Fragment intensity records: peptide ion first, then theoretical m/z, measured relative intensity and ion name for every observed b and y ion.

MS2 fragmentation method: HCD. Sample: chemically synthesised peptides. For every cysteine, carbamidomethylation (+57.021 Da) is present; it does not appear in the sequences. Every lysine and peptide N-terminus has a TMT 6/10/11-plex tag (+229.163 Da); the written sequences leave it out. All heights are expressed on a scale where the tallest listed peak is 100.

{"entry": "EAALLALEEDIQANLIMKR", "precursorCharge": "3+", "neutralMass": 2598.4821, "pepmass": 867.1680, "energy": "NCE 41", "mz_values": [175.119,359.213,430.250,445.296,501.287,532.377,537.836,601.866,614.371,658.408,663.417,715.921,727.455,776.501,798.492,889.585,901.506,911.576,937.024,1003.628,1040.619,1074.666,1169.661,1202.724,1284.688,1315.808,1397.773,1430.835,1559.878,1688.920,1802.004,1873.042,1986.125], "intensity_values": [23.0,36.0,40.0,1.0,78.0,4.0,2.0,4.0,100.0,7.0,7.0,1.0,65.0,6.0,62.0,5.0,2.0,11.0,1.0,10.0,6.0,14.0,3.0,10.0,10.0,9.0,1.0,4.0,4.0,3.0,2.0,3.0,1.0], "ion": ["y1","b1","b2","y5^2+","b3","y2","y7^2+","y8^2+","b4","y9^2+","y3","y10^2+","b5","y4","b6","y5","y13^2+","b7","y14^2+","y6","b8","y7","b9","y8","b10","y9","b11","y10","y11","y12","y13","y14","y15"]}

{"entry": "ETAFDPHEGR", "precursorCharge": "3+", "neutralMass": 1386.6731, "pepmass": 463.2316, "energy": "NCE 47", "mz_values": [175.119,232.140,249.625,298.151,359.213,361.183,460.260,498.242,531.298,595.295,678.366,793.393], "intensity_values": [33.0,71.0,100.0,9.0,48.0,85.0,53.0,47.0,33.0,14.0,5.0,8.0], "ion": ["y1","y2","y4^2+","y5^2+","b1","y3","b2","y4","b3","y5","b4","b5"]}

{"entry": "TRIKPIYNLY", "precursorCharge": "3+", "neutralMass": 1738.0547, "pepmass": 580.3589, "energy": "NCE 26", "mz_values": [182.081,244.163,295.165,479.334,584.403,665.934,722.956,779.498], "intensity_values": [24.7,1.4,11.0,9.6,12.3,19.2,100.0,43.8], "ion": ["y1","b2^2+","y2","b4^2+","b6^2+","b7^2+","b8^2+","b9^2+"]}

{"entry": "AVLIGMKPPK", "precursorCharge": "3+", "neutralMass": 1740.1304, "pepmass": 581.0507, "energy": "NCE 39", "mz_values": [237.168,285.694,301.207,376.276,400.276,464.323,473.328,513.360,529.843,558.354,570.381,586.385,614.896,626.444,634.912,671.438,683.465,720.972,814.506,927.639,1115.701,1171.764,1228.785], "intensity_values": [2.0,4.0,34.0,50.0,39.0,11.0,29.0,41.0,5.0,24.0,100.0,51.0,18.0,20.0,3.0,15.0,16.0,10.0,8.0,4.0,6.0,2.0,2.0], "ion": ["y2^2+","y3^2+","b1","y1","b2","y4^2+","y2","b3","y5^2+","y6^2+","y3","b7^2+","y7^2+","b4","b8^2+","y8^2+","b5","y9^2+","b6","y4","y6","b7","y7"]}

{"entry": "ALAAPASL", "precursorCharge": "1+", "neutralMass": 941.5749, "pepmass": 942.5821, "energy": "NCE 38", "mz_values": [219.134,301.207,387.224,414.291,458.261,485.328,556.366,653.418,724.456,811.488], "intensity_values": [3.0,50.0,6.0,67.0,1.0,100.0,41.0,1.0,3.0,1.0], "ion": ["y2","b1","y4","b2","y5","b3","b4","b5","b6","b7"]}

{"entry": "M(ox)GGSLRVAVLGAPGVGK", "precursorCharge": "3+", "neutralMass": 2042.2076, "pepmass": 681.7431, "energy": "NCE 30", "mz_values": [343.724,376.276,377.206,379.242,424.237,433.297,464.295,473.771,509.289,532.366,558.823,578.281,589.387,615.366,643.876,676.932,679.395,686.440,691.365,727.921,733.474,756.432,757.477,776.990,805.501,805.966,814.498,834.012,927.582,1026.651,1097.688,1116.640,1196.756,1229.724,1286.745,1357.782], "intensity_values": [84.0,13.0,10.0,7.0,13.0,35.0,2.0,3.0,5.0,10.0,12.0,1.0,23.0,18.0,20.0,1.0,65.0,100.0,1.0,4.0,6.0,6.0,9.0,3.0,10.0,14.0,30.0,47.0,14.0,4.0,4.0,2.0,5.0,2.0,3.0,15.0], "ion": ["y5^2+","y1","b1","y6^2+","b6^2+","y2","y8^2+","b7^2+","b8^2+","y3","b9^2+","b4","y4","b10^2+","b11^2+","y12^2+","b12^2+","y5","b5","b13^2+","y13^2+","b14^2+","y6","y14^2+","y15^2+","b15^2+","y7","y16^2+","y8","y9","y10","b9","y11","b10","b11","b12"]}

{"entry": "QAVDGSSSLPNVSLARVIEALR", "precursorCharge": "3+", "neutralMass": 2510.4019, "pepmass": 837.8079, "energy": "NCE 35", "mz_values": [175.119,288.203,358.229,359.240,429.266,464.290,488.283,520.832,528.334,564.348,601.367,613.883,643.361,719.430,775.972,787.415,819.489,863.005,874.447,906.494,935.031,956.029,961.479,992.545,1012.570,1042.079,1074.563,1077.092,1077.598,1112.610,1169.152,1285.659,1437.854], "intensity_values": [45.6,3.5,33.3,28.1,24.6,1.8,3.5,1.8,17.5,1.8,5.3,3.5,40.4,17.5,3.5,7.0,5.3,5.3,7.0,10.5,100.0,1.8,22.8,26.3,7.0,24.6,26.3,21.1,61.4,15.8,22.8,3.5,3.5], "ion": ["y1","y2","b1","y3","b2","y8^2+","y4","y9^2+","b3","y10^2+","y5","y11^2+","b4","y13^2+","y14^2+","b6","y15^2+","y16^2+","b7","b16^2+","y18^2+","b17^2+","b8","y19^2+","b18^2+","y20^2+","b9","b19^2+","y21^2+","b20^2+","b21^2+","b11","y13"]}

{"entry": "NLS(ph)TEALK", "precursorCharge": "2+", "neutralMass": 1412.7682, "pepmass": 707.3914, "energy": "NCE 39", "mz_values": [344.213,376.276,457.297,489.360,560.397,689.440,790.487], "intensity_values": [99.0,100.0,31.0,37.0,42.0,14.0,20.0], "ion": ["b1","y1","b2","y2","y3","y4","y5"]}

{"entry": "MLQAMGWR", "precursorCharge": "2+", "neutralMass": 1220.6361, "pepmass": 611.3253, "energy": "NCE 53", "mz_values": [175.119,361.211,418.220,474.295,549.260,602.353,620.297,673.390,748.356,804.431,861.440], "intensity_values": [74.0,100.0,6.0,58.0,3.0,56.0,3.0,15.0,1.0,2.0,2.0], "ion": ["y1","b1","y3","b2","y4","b3","y5","b4","y6","b5","y7"]}